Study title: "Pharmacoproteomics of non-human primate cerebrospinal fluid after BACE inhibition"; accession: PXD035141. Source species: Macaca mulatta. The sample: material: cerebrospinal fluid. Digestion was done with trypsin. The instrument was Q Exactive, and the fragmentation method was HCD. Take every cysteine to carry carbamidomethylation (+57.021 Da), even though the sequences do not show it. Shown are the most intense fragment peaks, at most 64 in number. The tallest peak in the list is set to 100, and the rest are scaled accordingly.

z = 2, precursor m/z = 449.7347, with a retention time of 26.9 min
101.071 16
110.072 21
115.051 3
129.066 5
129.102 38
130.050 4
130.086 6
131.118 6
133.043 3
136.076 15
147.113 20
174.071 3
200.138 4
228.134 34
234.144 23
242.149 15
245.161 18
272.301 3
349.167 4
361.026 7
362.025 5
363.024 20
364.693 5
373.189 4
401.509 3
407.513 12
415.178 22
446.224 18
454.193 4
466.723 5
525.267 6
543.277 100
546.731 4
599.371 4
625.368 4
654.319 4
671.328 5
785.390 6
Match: GGLQPPDSK
ID confidence: near certain
Molecular formula: C38H63N11O14; Monoisotopic mass: 897.4556 Da; Precursor mass error: -0.8 ppm; Backbone bonds with an ion: 6 of 8
Peaks accounted for: 147.113 (y1) | 234.144 (y2) | 446.224 (y4) | 543.277 (y5) | 671.328 (y6) | 115.051 (b2) | 228.134 (b3) | 129.102 (y1-18) | 130.086 (y1-17) | 525.267 (y5-18) | 200.138 (a3) | 242.149 (int(LQ)) | 101.071 (imm Q)